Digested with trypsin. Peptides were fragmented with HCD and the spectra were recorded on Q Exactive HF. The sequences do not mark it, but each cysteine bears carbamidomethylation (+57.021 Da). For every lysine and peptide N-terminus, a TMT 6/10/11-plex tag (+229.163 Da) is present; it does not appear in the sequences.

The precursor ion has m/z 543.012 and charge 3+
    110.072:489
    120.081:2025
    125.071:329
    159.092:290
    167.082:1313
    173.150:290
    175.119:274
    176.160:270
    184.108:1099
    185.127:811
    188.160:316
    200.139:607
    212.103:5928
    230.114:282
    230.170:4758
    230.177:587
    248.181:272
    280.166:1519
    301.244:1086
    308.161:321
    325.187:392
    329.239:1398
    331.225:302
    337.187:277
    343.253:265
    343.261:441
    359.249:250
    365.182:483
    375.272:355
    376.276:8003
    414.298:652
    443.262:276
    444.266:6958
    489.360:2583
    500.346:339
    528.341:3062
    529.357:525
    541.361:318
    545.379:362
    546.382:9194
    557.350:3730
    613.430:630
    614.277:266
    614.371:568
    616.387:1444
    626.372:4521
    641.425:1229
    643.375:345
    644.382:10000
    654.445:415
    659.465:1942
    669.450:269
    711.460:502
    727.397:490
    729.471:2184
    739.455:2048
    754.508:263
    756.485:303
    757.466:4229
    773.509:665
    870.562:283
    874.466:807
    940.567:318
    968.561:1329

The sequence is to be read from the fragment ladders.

The precursor m/z of 543.012 at charge 3+ translates to a neutral mass of 1626.014 Da.

Reading the y ions from the C-terminus, with water plus a proton (19.018) as the start:
y1 376.276: +357.258 = K(+229.16)
y2 489.360: +113.084 = L/I
y3 546.382: +57.022 = G
y4 659.465: +113.083 = L/I
y5 773.509: +114.044 = N
y6 870.562: +97.053 = P
Gap from the last y ion to MH+: 756.46 = an open gap

The b ladder begins at 1.007 (a proton) and is read from the N-terminus:
b1 329.239: +328.232 = V with the terminal +229.16
b2 444.266: +115.027 = D
b3 557.350: +113.084 = L/I
b4 644.382: +87.032 = S
b5 757.466: +113.084 = L/I
b7 968.561: +211.095 = maybe N + P; order not shown

VDLSLPNIGIK, calculated mass 1626.012 Da, is the peptide that was matched. Telling L from I takes more than these masses.

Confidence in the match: 99%
Fragment assignments: [(184.11, "internal PN-CO"), (212.10, "internal PN"), (230.17, "cleaved tag"), (301.24, "a1"), (325.19, "internal LPN"), (329.24, "b1"), (359.25, "y1-NH3"), (376.28, "y1"), (444.27, "b2"), (489.36, "y2"), (529.36, "a3"), (546.38, "y3"), (557.35, "b3"), (616.39, "a4"), (626.37, "b4-H2O"), (644.38, "b4"), (659.47, "y4"), (729.47, "a5"), (739.46, "b5-H2O"), (756.49, "y5-NH3"), (757.47, "b5"), (773.51, "y5"), (870.56, "y6"), (940.57, "a7"), (968.56, "b7")]